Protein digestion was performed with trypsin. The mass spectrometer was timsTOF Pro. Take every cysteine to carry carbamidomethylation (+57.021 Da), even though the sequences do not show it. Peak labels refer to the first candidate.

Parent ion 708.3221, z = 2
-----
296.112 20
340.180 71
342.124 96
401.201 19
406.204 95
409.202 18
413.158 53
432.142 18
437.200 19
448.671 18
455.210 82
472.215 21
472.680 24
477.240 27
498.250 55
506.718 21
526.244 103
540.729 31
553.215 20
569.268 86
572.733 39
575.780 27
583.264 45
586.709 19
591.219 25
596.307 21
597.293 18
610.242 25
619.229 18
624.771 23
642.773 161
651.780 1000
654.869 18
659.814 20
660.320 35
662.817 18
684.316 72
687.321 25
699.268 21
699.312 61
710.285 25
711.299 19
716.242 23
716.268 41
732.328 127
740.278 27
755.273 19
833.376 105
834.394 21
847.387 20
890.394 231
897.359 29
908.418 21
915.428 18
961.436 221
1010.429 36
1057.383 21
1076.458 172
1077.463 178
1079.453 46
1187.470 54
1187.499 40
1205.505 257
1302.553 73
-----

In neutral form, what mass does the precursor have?
The value is 1414.630 Da, the product of (m/z − 1.00728) and 2.

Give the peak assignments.
651.780 [y11++] | 1205.505 [y10] | 890.394 [y7] | 961.436 [y8] | 1077.463 [y9 isotope] | 1076.458 [y9] | 642.773 [y11-H2O++] | 732.328 [y5] | 833.376 [y6] | 526.244 [b5] | 342.124 [int. PED] | 406.204 [y3] | 569.268 [y4] | 455.210 [b4] | 1302.553 [y11] | 684.316 [b7] | 340.180 [b3] | 699.312 [prec-H2O++] | 498.250 [a5] | 583.264 [b6] | 1187.499 [y10-H2O] | 1010.429 [b9] | 472.215 [y8-H2O++] | 847.387 [b8] | 437.200 [b4-H2O]

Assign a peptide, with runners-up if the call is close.
LPEDAGTYYCVK
Reliability: secure
Next best: n/a